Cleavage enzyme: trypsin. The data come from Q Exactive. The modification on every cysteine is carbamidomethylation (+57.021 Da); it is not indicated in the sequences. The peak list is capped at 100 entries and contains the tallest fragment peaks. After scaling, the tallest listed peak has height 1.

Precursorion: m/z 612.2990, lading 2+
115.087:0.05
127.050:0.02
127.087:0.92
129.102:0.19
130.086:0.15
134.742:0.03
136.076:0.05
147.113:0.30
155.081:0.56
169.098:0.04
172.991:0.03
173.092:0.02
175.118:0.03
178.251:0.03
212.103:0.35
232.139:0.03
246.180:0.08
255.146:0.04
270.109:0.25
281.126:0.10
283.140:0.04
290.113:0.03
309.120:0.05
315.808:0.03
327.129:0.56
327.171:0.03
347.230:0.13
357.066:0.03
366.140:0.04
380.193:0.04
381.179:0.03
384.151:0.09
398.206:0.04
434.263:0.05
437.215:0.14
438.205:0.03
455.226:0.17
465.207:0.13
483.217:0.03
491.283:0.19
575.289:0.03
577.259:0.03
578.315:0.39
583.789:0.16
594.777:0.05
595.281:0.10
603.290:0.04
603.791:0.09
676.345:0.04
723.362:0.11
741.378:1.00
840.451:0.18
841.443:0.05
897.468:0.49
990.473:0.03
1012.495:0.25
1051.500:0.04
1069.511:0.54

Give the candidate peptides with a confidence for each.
{"GPGDGVYSGSTVK": "99%"}

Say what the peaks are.
127.09,a2
129.10,y1-H2O
130.09,y1-NH3
136.08,immonium Y
147.11,y1
155.08,b2
212.10,b3
246.18,y2
270.11,int(PGD)
309.12,b4-H2O
327.13,b4
347.23,y3
366.14,b5-H2O
384.15,b5
434.26,y4
455.23,a6
465.21,b6-H2O
483.22,b6
491.28,y5
578.32,y6
583.79,y12^2
603.29,parent-H2O^2
603.79,parent-NH3^2
723.36,y7-H2O
741.38,y7
840.45,y8
897.47,y9
1012.50,y10
1051.50,y11-H2O
1069.51,y11